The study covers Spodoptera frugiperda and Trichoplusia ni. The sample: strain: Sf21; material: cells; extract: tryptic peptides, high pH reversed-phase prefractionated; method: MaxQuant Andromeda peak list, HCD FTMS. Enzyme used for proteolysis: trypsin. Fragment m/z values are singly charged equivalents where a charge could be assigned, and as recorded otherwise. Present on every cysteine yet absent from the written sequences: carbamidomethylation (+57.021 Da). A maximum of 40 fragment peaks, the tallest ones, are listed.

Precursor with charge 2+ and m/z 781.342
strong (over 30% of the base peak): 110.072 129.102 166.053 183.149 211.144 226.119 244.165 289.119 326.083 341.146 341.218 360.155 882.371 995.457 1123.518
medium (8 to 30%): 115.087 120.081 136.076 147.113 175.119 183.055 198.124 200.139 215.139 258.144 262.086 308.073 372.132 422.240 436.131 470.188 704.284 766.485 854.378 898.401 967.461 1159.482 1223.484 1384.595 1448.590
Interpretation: LPQDEQFHLQCM(ox)
Match probability: 99%
Not ruled out: none
Modifications: oxidation on M12
Chemical formula: C66H100N18O22S2
Calculated monoisotopic mass: 1560.6701 Da
Matched intensity: 46%
Backbone bonds with an ion: 7 of 11
Order not fixed by the main ion series: D4-F7, L9-Q10
Annotated peaks: [(326.083, "y(2)"), (166.053, "y(1)"), (995.457, "b(8)"), (183.149, "a(2)"), (110.072, "imm(H)"), (341.146, "internal PQD"), (211.144, "b(2)"), (967.461, "a(8)"), (120.081, "imm(F)"), (704.284, "y(5)"), (262.086, "y(2)-CH4SO"), (308.073, "y(2)-H2O"), (1384.595, "y(11)-CH4SO"), (1448.590, "y(11)"), (436.131, "y(3)-H2O"), (1223.484, "y(9)"), (470.188, "internal PQDE"), (1159.482, "y(9)-CH4SO")]